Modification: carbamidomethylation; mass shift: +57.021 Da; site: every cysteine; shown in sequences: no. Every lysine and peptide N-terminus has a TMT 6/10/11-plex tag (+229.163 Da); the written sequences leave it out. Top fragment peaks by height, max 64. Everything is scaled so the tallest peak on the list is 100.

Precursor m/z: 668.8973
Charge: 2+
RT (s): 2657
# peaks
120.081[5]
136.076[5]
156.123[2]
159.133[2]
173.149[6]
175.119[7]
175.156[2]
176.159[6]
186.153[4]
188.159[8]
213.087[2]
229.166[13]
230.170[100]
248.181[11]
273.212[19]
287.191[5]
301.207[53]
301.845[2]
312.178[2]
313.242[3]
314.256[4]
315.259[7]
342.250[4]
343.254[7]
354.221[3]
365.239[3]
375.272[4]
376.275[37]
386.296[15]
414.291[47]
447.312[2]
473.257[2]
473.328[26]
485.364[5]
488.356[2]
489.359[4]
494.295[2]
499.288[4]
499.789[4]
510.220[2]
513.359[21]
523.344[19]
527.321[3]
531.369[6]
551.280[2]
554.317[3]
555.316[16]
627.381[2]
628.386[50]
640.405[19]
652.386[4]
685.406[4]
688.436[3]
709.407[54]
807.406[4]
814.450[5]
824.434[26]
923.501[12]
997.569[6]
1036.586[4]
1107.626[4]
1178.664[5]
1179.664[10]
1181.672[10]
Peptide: AIVN(+0.98)GEFK (confidence 99%)
Molecular formula: C56[13C]8H103N11[15N]2O17; Monoisotopic mass: 1335.7804 Da; Bonds covered: 7 of 7; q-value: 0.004; Source protein: Thioredoxin peroxidase (TPX2, A0A4Y5UXY5); Measured neutral mass: 1335.780 Da; Order not shown by the fragments: none
Fragment assignments:
  120.081 imm(F)
  230.170 cleaved tag
  273.212 a1
  301.207 b1
  376.275 y1
  386.296 a2
  414.291 b2
  485.364 a3
  513.359 b3
  523.344 y2
  628.386 b4
  652.386 y3
  685.406 b5
  709.407 y4
  807.406 y5-17
  814.450 b6
  824.434 y5
  923.501 y6
  1036.586 y7

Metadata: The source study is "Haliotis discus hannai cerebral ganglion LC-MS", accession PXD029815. This one is from Haliotis discus hannai. Ganglia lysed in urea/SDS buffer, trypsin digested, desalted, TMT 10-plex labelled, high-pH C18 fractionated into 10 fractions; EASY-nLC 1200 with Q Exactive HF-X, positive DDA, top-40 HCD. Sample conditions: run type: fraction series; material: cerebral ganglion; time of day: 00:00 (group D) and 12:00 (group L) mixed in TMT set. Proteins were digested with trypsin. Frag. method: HCD.